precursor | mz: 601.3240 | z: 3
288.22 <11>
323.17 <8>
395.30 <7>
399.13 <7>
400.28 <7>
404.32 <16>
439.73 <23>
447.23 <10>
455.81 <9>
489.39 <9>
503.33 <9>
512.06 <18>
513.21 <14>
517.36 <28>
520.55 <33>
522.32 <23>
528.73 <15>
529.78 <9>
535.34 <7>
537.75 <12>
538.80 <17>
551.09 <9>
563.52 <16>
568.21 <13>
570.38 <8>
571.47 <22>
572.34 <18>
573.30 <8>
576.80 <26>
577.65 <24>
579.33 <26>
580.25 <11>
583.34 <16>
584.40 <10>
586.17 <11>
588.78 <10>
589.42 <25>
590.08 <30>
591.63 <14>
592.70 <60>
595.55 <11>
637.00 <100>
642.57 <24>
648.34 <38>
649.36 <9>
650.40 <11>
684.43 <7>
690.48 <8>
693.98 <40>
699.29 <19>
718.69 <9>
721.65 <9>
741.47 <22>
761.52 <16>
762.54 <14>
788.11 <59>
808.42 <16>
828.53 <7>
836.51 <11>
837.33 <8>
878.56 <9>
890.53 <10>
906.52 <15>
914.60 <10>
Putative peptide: QVGMNPVVVHGGGPQIGR
Match confidence: confident, 99%
Not ruled out: n/a
Monoisotopic mass: 1800.9417 Da | Explained intensity: 31% | From protein: Acetylglutamate kinase (argB, A0A1E7YID4) | Residues: 56-73
Ion assignments: 399.13 (b4-NH3); 439.73 (y9++); 489.39 (y10++); 538.80 (y11++); 570.38 (y5); 588.78 (b12++ or y12++); 595.55 (precursor-H2O+++); 637.00 (y13++); 684.43 (y7); 693.98 (y14++); 741.47 (y8); 788.11 (y16++); 808.42 (b8-NH3); 828.53 (y17-H2O++); 878.56 (y9)

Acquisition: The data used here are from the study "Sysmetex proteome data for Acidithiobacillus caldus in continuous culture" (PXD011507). Source organism: Acidithiobacillus caldus. Acetone-precipitated proteins dissolved in urea/thiourea, reduced with DTT, alkylated with iodoacetamide, digested with LysC then trypsin, desalted on STAGE tips; nano-LC with a 180 min gradient, Orbitrap MS/MS, positive mode, data-dependent acquisition. Sample details: strain: DSM 8584; genome: GCF_000175575.2; setting: axenic continuous culture, 38 °C; medium: Mackintosh basal salt medium with 5 mM potassium tetrathionate, pH 2.0. The enzyme used for digestion was trypsin. MS instrument: LTQ Orbitrap Elite | fragmentation: CID. Fragment masses are of low resolution, good to about 0.5 m/z.